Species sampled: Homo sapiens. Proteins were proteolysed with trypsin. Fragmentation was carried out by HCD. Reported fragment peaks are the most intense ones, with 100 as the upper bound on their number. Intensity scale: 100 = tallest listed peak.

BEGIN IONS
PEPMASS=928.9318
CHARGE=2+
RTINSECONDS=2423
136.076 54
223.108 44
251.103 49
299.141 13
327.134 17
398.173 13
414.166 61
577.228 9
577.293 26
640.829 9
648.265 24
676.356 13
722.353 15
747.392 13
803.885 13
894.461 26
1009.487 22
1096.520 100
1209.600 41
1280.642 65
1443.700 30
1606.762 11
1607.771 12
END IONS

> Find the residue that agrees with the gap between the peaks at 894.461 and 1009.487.
That is a gap of 115.026, so it matches aspartate (D) (residue mass 115.027).

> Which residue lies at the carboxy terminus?
K, lysine.

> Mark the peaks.
y5 = 577.29 | y6 +V = 676.36 | y7 +A = 747.39 | y8 +F = 894.46 | y9 +D = 1009.49 | y10 +S = 1096.52 | y11 +I = 1209.60 | y12 +A = 1280.64 | y12 2+ = 640.83 | y13 +Y = 1443.70 | y13 2+ = 722.35 | y14 +Y = 1606.76 | y14 2+ = 803.89 | b2 +SY = 251.10 | b3 +Y = 414.17 | b4 +Y = 577.23 | b5 +A = 648.27 | a2 = 223.11 | internal-YY-CO = 299.14 | internal-YY = 327.13 | internal-YYA = 398.17 | immonium Y = 136.08 | y14 13C = 1607.77

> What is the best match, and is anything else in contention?
  SYYYAISDFAVGGRC(cam)K: 0.99

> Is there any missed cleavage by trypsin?
The missed-cleavage count is 1, with no cut after R14.